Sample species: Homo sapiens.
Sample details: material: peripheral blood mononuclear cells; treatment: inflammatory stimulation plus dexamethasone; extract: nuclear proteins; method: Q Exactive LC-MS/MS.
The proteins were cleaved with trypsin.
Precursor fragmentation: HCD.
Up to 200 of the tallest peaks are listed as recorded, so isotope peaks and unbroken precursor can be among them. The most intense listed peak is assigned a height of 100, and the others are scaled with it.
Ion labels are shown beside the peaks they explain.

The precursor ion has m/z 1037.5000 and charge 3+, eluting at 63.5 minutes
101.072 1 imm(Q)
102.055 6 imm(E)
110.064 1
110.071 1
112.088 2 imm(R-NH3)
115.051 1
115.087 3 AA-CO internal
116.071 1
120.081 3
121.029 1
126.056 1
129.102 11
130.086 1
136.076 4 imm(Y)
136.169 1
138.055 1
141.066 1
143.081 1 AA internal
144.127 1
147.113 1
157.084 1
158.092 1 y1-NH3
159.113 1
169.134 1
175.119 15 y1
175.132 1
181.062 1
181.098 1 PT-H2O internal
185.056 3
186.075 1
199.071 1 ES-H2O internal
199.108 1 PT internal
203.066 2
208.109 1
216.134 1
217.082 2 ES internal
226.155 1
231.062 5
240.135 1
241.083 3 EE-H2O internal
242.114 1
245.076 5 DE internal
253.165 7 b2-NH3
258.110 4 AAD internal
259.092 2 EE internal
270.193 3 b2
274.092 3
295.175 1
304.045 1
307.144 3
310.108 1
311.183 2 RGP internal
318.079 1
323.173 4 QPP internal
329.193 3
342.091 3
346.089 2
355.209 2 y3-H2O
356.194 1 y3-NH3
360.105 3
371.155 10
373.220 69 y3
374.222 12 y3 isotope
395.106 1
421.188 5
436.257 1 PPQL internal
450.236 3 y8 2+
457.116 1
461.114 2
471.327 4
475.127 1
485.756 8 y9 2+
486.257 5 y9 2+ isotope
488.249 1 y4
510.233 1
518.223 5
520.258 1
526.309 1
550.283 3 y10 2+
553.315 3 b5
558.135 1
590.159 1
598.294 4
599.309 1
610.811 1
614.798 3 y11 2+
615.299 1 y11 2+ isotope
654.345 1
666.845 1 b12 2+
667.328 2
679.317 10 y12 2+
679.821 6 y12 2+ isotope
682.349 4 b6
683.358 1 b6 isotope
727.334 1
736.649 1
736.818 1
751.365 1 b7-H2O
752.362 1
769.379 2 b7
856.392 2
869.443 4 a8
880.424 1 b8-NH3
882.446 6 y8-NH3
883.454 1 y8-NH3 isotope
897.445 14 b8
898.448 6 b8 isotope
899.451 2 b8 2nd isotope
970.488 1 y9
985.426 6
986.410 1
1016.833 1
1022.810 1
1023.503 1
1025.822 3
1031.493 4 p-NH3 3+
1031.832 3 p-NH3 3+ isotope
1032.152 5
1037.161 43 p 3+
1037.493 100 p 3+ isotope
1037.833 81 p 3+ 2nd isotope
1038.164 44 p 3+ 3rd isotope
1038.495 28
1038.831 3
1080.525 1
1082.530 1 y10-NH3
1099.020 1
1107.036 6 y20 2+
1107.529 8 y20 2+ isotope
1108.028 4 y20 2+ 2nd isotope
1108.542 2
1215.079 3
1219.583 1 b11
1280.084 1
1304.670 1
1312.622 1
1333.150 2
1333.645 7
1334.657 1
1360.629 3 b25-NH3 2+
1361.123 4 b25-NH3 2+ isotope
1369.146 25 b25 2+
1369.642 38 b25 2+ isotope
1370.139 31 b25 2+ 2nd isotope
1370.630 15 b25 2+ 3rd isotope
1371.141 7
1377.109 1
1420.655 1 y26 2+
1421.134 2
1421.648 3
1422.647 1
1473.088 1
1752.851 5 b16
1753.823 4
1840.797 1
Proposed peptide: IRGPEESQPPQLYAADEEEAPGTRDPTR via the M+1 peak
Match confidence: 0.90
Modified residues: none
Monoisotopic mass: 3108.4748 Da
Bond coverage: 15 of 27
Taxon: Homo sapiens
Neutral mass: 3109.478 Da (M+1 peak)